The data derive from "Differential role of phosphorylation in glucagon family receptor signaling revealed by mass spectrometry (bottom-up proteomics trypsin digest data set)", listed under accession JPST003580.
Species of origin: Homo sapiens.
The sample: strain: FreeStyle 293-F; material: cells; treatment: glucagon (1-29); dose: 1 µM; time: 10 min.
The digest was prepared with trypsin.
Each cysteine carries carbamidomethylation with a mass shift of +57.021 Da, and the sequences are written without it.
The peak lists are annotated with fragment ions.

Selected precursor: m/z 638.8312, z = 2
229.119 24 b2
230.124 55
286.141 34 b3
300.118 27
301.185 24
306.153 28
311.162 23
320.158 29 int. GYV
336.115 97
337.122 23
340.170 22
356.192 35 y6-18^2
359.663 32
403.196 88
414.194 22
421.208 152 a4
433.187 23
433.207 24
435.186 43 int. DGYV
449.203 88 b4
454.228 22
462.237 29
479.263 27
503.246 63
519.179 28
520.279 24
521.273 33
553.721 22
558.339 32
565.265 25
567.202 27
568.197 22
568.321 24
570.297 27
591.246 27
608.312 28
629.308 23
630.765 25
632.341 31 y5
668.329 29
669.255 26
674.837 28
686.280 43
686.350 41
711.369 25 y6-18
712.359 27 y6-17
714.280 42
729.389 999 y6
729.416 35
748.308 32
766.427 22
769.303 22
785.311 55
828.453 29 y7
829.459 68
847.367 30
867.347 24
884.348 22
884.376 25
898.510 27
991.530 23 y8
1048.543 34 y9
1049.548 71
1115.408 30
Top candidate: LDGYVPTENLR (prob. 0.99)
Bond coverage: 5 of 10 | Source protein: ATP-binding cassette sub-family E member 1 (ABCE1, P61221) | Protein positions: 313-323 | Organism: Homo sapiens | Cleavage: one end was not made by the enzyme